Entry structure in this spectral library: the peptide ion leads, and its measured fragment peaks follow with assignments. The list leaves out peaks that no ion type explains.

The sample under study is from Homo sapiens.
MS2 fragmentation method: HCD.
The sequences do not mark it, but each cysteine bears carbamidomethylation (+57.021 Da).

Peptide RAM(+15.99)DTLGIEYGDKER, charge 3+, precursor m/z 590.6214
432.256 ... 100 y3
136.076 ... 95 imm Y
175.119 ... 81 y1
384.188 ... 57 y6^2
490.209 ... 38 b4
296.131 ... 35 b5^2
439.703 ... 34 y7-H2O^2
426.210 ... 23 b4-CH4SO
302.656 ... 22 y5^2
304.161 ... 19 y2
448.714 ... 18 y7^2
Conf.: firm

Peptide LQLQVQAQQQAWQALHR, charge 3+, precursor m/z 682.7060
242.150 ... 100 b2
175.119 ... 45 y1
496.299 ... 36 y4
225.124 ... 31 b2-NH3
881.470 ... 30 y7
1009.531 ... 27 y8
624.362 ... 26 y5
810.431 ... 24 y6
312.178 ... 20 y2
328.163 ... 9 internal QAQ
425.262 ... 9 y3
159.092 ... 8 imm W
Conf.: firm